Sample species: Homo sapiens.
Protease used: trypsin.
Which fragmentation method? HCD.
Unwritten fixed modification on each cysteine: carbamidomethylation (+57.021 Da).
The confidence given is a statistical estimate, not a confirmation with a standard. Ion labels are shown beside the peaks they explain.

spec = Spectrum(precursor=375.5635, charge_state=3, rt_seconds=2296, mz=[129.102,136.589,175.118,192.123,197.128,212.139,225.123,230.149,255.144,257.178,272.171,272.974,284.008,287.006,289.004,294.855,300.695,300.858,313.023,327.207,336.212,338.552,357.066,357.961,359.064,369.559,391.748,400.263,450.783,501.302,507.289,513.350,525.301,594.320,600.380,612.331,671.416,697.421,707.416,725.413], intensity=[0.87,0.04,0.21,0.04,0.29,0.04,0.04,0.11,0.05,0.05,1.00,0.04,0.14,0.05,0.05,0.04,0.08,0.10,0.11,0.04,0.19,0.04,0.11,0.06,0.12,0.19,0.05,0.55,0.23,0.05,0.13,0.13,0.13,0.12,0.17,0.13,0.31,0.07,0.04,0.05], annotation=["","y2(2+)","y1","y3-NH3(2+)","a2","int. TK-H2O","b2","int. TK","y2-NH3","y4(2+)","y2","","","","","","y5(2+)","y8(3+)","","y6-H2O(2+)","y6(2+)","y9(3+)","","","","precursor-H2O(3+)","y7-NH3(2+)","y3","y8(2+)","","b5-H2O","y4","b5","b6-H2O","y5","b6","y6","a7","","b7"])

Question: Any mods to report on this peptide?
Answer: Reportable modification: yes; cyclisation to pyroglutamate on the N-terminus.

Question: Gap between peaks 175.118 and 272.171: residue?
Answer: The step is 97.053; proline (P) has residue mass 97.053 and matches it.

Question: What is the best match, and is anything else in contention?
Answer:
1. (pyro)-QLTKASLKPR (very high, 99%)